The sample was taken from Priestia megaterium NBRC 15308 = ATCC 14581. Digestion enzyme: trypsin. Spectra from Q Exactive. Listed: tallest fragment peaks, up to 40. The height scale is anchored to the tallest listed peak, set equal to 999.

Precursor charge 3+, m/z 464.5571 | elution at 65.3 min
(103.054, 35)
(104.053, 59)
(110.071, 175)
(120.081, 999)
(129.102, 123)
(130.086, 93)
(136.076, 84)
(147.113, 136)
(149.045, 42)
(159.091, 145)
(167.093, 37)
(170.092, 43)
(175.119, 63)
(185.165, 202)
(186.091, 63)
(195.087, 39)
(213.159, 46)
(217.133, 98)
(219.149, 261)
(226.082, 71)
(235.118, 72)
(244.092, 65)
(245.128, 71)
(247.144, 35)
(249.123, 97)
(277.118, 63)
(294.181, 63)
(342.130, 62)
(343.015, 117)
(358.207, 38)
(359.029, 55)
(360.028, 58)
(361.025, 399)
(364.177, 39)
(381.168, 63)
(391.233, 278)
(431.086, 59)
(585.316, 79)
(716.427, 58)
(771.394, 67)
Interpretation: VFENMWGHPFK - near certain, 99%
Modified residues: none; Molecular formula: C67H90N16O15S; Calculated monoisotopic mass: 1390.6492 Da; Error: +0.2 ppm; Protein match: Type 2 lantibiotic biosynthesis LanM family protein (lanM, A0A0B6B0E3); Location: 544-554; Observed mass: 1390.649 Da; Stretches of unproven order: V1-F2, E3-M5, G7-H8
Peak identities: 104.053 is imm. M; 110.071 is imm. H; 120.081 is imm. F; 129.102 is y1-H2O; 130.086 is y1-NH3; 147.113 is y1; 159.091 is imm. W; 167.093 is internal GH-CO; 195.087 is internal GH; 217.133 is internal PF-CO; 219.149 is a2; 226.082 is internal EN-H2O; 235.118 is internal HP; 244.092 is internal EN; 245.128 is internal PF; 247.144 is b2; 249.123 is internal FE-CO; 277.118 is internal FE; 294.181 is y2; 381.168 is internal WGH; 391.233 is y3; 585.316 is y5; 771.394 is y6